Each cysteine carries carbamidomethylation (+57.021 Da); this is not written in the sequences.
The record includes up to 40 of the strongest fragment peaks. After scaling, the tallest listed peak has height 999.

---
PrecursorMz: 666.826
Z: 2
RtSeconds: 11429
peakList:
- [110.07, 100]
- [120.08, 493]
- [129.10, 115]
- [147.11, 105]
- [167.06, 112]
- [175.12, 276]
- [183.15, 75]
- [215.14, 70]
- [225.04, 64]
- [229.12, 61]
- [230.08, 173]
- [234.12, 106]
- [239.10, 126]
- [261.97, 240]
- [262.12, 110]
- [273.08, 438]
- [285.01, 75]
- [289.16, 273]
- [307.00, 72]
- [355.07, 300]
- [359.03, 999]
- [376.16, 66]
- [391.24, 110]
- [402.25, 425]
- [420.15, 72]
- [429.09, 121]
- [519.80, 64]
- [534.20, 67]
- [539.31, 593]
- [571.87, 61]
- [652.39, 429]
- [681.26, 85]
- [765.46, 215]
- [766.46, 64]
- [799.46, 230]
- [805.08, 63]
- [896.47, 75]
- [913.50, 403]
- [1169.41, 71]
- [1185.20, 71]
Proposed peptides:
* (+43.01)-DNFNFLHLNR [very high, 99%]
Modifications: carbamylation on the N-terminus | Chemical formula: C59H85N19O17 | Bonds covered: 8 of 9 | Source protein: ATPase family AAA domain-containing protein 2 (ATAD2, Q6PL18) | Protein positions: 773-782 | Organism: Homo sapiens | Observed mass: 1331.637 Da
Matched peaks: 539.31 y4, 120.08 immonium F, 273.08 b2, 652.39 y5, 402.25 y3, 913.50 y7, 175.12 y1, 289.16 y2, 799.46 y6, 262.12 NF internal, 234.12 NF-CO internal, 110.07 immonium H, 681.26 b5, 896.47 y7-NH3, 420.15 b3, 534.20 b4, 376.16 NFN internal

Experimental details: The biological source of the sample is Homo sapiens. Conditions of this sample: strain: HEK293T; material: cells; method: Q Exactive, data-dependent MS/MS. The digestion used trypsin. Tandem mass spectra were obtained by HCD.